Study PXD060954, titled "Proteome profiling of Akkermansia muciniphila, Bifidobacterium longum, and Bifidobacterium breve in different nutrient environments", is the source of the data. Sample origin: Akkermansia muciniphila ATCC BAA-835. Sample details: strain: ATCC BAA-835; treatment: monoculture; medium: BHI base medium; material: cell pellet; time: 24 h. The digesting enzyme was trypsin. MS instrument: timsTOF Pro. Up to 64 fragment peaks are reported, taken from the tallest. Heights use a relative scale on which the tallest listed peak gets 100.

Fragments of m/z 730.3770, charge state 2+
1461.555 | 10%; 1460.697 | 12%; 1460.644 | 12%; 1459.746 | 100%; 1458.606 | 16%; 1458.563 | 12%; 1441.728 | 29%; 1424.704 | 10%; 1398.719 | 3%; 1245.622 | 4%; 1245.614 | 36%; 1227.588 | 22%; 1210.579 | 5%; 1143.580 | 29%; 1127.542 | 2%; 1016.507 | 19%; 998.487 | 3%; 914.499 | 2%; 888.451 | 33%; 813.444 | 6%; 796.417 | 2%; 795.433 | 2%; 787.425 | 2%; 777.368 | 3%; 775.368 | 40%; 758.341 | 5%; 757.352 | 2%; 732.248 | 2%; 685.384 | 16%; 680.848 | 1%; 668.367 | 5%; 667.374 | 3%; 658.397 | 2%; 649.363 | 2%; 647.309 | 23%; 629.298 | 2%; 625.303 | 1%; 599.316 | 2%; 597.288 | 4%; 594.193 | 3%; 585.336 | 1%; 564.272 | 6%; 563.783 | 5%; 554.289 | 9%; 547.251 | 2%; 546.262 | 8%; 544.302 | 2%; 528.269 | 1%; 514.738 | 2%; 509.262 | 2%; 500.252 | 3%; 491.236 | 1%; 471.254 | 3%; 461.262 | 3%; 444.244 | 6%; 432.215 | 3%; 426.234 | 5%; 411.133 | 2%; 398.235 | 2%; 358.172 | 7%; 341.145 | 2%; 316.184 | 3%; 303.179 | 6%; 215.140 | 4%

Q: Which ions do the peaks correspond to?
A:
* 1459.746 = precursor
* 775.368 = y6
* 888.451 = y7
* 647.309 = y5
* 1227.588 = y10-H2O
* 1016.507 = y8
* 685.384 = b6
* 554.289 = b5-H2O
* 546.262 = y4
* 358.172 = int(TQQ)
* 303.179 = y2
* 813.444 = b7
* 564.272 = y9-NH3++
* 444.244 = b4
* 668.367 = b6-NH3
* 426.234 = b4-H2O
* 563.783 = y9-H2O++
* 758.341 = y6-NH3
* 215.140 = b2
* 1245.622 = y10
* 316.184 = b3
* 500.252 = y8-NH3++
* 432.215 = y3
* 667.374 = b6-H2O
* 471.254 = int(LTQQ)
* 998.487 = y8-H2O
* 629.298 = y5-H2O
* 757.352 = y6-H2O
* 914.499 = b8
* 795.433 = b7-H2O
* 1127.542 = y9-NH3
* 796.417 = b7-NH3

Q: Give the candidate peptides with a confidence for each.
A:
- TLTQQIQTNEQR (99%)

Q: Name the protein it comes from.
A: DUF4391 domain-containing protein (Amuc_1520, B2ULF4), residues 152 to 163.